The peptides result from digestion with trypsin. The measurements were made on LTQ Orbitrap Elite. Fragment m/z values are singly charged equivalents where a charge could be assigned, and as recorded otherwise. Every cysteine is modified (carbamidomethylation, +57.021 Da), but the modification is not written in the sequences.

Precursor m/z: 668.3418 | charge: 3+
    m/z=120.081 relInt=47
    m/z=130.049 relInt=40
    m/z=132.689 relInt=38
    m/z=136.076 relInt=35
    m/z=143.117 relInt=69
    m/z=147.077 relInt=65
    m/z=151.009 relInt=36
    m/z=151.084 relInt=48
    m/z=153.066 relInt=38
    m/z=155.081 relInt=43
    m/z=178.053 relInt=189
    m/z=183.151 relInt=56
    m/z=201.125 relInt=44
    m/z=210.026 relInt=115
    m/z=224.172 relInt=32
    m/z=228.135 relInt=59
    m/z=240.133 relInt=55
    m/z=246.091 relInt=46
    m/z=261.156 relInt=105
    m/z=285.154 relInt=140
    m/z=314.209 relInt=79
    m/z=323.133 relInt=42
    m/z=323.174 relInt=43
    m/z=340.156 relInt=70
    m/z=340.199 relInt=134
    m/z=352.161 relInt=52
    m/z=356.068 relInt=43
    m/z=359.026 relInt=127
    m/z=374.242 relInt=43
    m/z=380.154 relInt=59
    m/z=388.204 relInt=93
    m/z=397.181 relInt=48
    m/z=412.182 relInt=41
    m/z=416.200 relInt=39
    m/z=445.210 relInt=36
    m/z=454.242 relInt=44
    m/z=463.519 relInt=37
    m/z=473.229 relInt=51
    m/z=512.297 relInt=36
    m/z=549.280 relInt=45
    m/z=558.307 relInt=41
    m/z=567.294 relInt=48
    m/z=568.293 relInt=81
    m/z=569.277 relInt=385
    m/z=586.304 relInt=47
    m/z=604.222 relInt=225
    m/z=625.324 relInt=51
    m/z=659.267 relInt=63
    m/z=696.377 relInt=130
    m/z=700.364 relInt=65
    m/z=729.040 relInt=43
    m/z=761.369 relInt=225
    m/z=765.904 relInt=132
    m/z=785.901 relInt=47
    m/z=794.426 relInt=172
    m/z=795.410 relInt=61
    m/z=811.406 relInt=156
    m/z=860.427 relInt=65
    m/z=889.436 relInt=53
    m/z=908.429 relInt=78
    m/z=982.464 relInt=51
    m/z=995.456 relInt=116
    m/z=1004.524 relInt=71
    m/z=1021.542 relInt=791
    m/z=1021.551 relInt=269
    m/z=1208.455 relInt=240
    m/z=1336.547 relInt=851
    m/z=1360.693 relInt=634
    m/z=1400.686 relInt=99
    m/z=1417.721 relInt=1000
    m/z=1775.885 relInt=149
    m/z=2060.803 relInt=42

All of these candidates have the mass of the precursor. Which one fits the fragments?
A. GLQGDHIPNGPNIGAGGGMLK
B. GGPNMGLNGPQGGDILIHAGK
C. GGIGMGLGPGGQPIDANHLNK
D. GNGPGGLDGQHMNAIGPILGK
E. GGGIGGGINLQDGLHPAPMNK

Select C (GGIGMGLGPGGQPIDANHLNK).

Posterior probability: 99%
Peak labels: y(2) = 261.156 | y(3) = 374.242 | y(6) = 696.377 | y(7) = 811.406 | y(9) = 1021.542 | y(13) = 1360.693 | y(14) = 1417.721 | y(15) 2+ = 765.904 | y(16) 2+ = 794.426 | y(18) = 1775.885 | b(3) = 228.135 | b(4) = 285.154 | b(5) = 416.200 | b(7) = 586.304 | b(12) = 982.464 | y(8)-NH3 2+ = 454.242 | y(9)-NH3 = 1004.524 | y(14)-NH3 = 1400.686 | y(14)-H2O 2+ = 700.364 | y(16)-NH3 2+ = 785.901 | b(7)-H2O = 568.293 | b(8)-H2O = 625.324 | a(5) = 388.204 | a(7) = 558.307 | internal-GP = 155.081 | internal-GMG = 246.091